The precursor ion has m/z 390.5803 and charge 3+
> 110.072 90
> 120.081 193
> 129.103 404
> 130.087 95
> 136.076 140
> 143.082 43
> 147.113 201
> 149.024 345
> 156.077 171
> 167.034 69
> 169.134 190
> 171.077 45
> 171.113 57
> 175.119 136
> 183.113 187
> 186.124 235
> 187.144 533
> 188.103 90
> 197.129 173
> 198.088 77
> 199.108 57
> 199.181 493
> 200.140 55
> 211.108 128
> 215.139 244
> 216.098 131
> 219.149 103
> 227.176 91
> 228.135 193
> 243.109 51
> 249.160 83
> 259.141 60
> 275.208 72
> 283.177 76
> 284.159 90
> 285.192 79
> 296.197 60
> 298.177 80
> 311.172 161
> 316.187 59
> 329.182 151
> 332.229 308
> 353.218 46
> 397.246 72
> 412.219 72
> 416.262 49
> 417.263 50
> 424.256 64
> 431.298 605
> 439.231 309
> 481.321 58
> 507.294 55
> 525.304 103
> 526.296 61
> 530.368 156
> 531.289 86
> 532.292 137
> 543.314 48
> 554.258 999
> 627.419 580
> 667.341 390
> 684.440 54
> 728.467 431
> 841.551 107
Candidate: LNTITPVVGKK
Estimated confidence: 0.99
Alternatives: none
Monoisotopic mass: 1168.7180 Da | Precursor mass error: +0.9 ppm | Explained intensity: 39% | From protein: Chromodomain-helicase-DNA-binding protein 8 (CHD8, Q9HCK8) | Organism: Homo sapiens | Residues whose order the peaks leave open: L1-N2
Peak assignments: y1-H2O at 129.10; y1-NH3 at 130.09; y1 at 147.11; a2 at 200.14; b2-NH3 at 211.11; b2 at 228.14; y2 at 275.21; internal VGK at 285.19; internal PVV at 296.20; internal TPV at 298.18; b3-H2O at 311.17; internal TIT at 316.19; b3 at 329.18; y3 at 332.23; internal PVVG at 353.22; internal TPVV at 397.25; b4-H2O at 424.26; y4 at 431.30; b5-H2O at 525.30; y5 at 530.37; b5 at 543.31; y6 at 627.42; y7 at 728.47; y8 at 841.55

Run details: The sample originates from Homo sapiens. Experimental condition: strain: HEK293T; material: cells; method: Q Exactive, data-dependent MS/MS. The proteins underwent trypsin digestion. Fragmentation by HCD.